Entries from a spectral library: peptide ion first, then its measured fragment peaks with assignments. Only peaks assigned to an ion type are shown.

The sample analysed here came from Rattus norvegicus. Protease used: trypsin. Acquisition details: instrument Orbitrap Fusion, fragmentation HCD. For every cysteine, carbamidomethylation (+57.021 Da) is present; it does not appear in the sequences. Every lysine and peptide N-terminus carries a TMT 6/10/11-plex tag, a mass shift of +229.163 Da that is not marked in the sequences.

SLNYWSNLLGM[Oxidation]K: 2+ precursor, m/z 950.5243
136.075	7	immonium Y
159.091	5	immonium W
228.134	5	internal LN
230.170	100	whole tag
289.207	14	a1
315.166	5	internal SNL
317.202	33	b1
376.276	27	y1
402.291	15	a2
412.276	5	b2-H2O
430.286	30	b2
459.313	9	y2-CH4SO
516.334	41	a3
544.329	49	b3
629.419	17	y4-CH4SO
679.398	26	a4
707.392	32	b4
742.502	6	y5-CH4SO
856.546	7	y6-CH4SO
865.477	15	a5
893.470	14	b5
918.524	13	parent-CH4SO++
943.576	10	y7-CH4SO
962.493	3	b6-H2O
980.503	9	b6
1066.552	5	a7
1076.535	4	b7-H2O
1094.546	20	b7
1129.655	6	y8-CH4SO
1179.635	4	a8
1207.630	14	b8
1292.725	3	a9
1320.713	3	b9
Reliability: 99%

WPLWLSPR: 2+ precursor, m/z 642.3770
158.092	6	y1-NH3
159.092	19	immonium W
175.119	10	y1
183.149	10	internal PL-CO
211.144	9	internal PL
230.170	100	whole tag
255.145	20	y2-NH3
272.172	12	y2
300.171	4	internal LW
342.178	8	y3-NH3
359.204	5	y3
387.203	4	internal WLS
388.255	23	a1
397.224	23	internal PLW
416.250	29	b1
472.288	4	y4
510.307	9	internal PLWL
513.303	3	b2
597.340	7	internal PLWLS
598.392	5	a3
626.387	27	b3
658.367	8	y5
771.451	6	y6
784.471	9	a4
812.466	18	b4
850.494	3	y7-H2O
851.478	5	y7-NH3
868.504	71	y7
925.550	6	b5
1012.582	4	b6
Reliability: 99%

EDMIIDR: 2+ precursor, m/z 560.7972
158.092	14	y1-NH3
175.119	100	y1
217.137	4	internal MI-CO
219.080	3	internal DM-CO
229.118	3	internal ID
230.170	36	whole tag
245.132	2	internal MI
247.075	4	internal DM
273.119	15	y2-NH3
290.146	7	y2
331.218	9	a1
359.213	11	b1
360.159	5	internal DMI
386.204	8	y3-NH3
403.230	6	y3
474.240	68	b2
516.314	5	y4
577.286	9	a3
605.280	73	b3
647.354	45	y5
690.369	14	a4
718.364	50	b4
745.355	3	y6-NH3
762.381	17	y6
803.452	2	a5
831.449	10	b5
946.475	22	b6
Reliability: 99%

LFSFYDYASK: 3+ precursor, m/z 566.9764
120.081	23	immonium F
136.075	100	immonium Y
207.113	8	internal FS-CO
230.170	31	whole tag
235.107	3	internal FS
251.102	13	internal YD-CO
279.097	11	internal YD
315.259	9	a1
343.254	21	b1
376.276	26	y1
445.298	3	y2-H2O
462.329	3	a2
463.308	75	y2
490.323	21	b2
516.335	7	y3-H2O
534.345	42	y3
549.360	8	a3
559.345	16	b3-H2O
577.355	42	b3
696.428	16	a4
697.409	10	y4
706.413	12	b4-H2O
724.423	41	b4
812.436	6	y5
859.493	3	a5
887.487	6	b5
1002.513	58	b6
Reliability: 99%

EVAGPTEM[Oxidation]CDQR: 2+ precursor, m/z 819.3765
158.092	3	y1-NH3
175.119	18	y1
230.170	52	whole tag
276.065	4	internal CD
285.167	6	y2-H2O
286.151	13	y2-NH3
303.177	100	y2
331.218	29	a1
359.213	58	b1
401.179	4	y3-NH3
418.206	4	y3
430.286	17	a2
458.282	27	b2
501.324	8	a3
529.319	32	b3
561.209	4	y4-NH3
578.234	4	y4
586.340	26	b4
661.272	7	y5-CH4SO
756.446	5	a6
784.441	11	b6
787.378	28	parent-CH4SO++
810.371	3	parent-H2O++
885.486	4	a7
913.483	12	b7
988.412	4	y8-CH4SO
996.519	3	b8-CH4SO
1045.436	7	y9-CH4SO
1116.473	10	y10-CH4SO
1215.543	11	y11-CH4SO
1271.585	5	b10-CH4SO
Reliability: 99%

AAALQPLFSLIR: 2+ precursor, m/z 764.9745
120.081	18	immonium F
158.092	6	y1-NH3
175.119	45	y1
183.149	22	internal PL-CO
211.144	17	internal PL
230.170	83	whole tag
235.108	5	internal FS
242.150	6	internal LQ
271.176	10	y2-NH3
273.212	24	a1
288.203	6	y2
301.207	37	b1
339.203	6	internal LQP
344.250	13	a2
358.213	7	internal PLF
372.245	46	b2
401.287	6	y3
415.287	9	a3
443.282	63	b3
445.244	11	internal PLFS
488.319	5	y4
528.371	7	a4
556.366	51	b4
558.329	7	internal PLFSL
635.388	7	y5
656.429	12	a5
684.424	100	b5
755.968	7	parent-H2O++
828.498	6	y7-NH3
845.524	40	y7
894.561	13	b7
956.558	7	y8-NH3
973.583	16	y8
1041.631	5	b8
1086.666	19	y9
1128.662	4	b9
1157.702	23	y10
1228.740	28	y11
Reliability: 99%